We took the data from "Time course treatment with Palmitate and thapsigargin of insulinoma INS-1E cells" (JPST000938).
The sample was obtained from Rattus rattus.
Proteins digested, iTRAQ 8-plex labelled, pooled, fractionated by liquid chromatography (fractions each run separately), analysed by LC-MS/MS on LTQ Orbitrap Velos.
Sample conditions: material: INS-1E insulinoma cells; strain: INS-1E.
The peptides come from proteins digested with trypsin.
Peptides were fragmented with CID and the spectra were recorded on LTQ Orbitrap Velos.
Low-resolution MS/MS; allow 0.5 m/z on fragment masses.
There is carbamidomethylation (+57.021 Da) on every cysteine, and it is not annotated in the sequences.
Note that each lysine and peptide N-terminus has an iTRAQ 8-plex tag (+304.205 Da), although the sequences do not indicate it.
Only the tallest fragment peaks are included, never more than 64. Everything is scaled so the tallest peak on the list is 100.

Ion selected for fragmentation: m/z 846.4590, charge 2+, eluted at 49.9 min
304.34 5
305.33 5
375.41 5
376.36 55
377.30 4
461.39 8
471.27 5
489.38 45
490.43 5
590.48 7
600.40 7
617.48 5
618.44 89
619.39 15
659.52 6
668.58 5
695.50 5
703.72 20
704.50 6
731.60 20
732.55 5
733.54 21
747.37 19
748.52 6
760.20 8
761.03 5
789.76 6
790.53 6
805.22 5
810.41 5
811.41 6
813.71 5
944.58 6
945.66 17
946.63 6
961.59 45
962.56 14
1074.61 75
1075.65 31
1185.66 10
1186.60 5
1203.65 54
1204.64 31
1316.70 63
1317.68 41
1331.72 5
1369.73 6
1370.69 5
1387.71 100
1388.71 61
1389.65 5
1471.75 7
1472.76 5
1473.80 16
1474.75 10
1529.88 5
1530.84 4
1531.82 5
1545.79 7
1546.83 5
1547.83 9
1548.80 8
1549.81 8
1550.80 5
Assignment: ALEIDVEEQVSR
Certainty: 0.99
Intensity explained: 60%
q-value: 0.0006
Observed mass: 1690.903 Da
Peak assignments:
  747.37 y6
  961.59 y8
  1074.61 y9
  1203.65 y10
  1316.70 y11
  376.36 b1
  731.60 b4
  945.66 b6
  1331.72 b9
  944.58 y8-17
  461.39 a2
  590.48 a3
  489.38 y4 or b2
  618.44 b3 or y5
  1185.66 b8-18 or y10-18
  377.30 b1 M+1
  732.55 b4 M+1
  748.52 y6 M+1
  946.63 b6 M+1
  962.56 y8 M+1
  1075.65 y9 M+1
  1204.64 y10 M+1
  1317.68 y11 M+1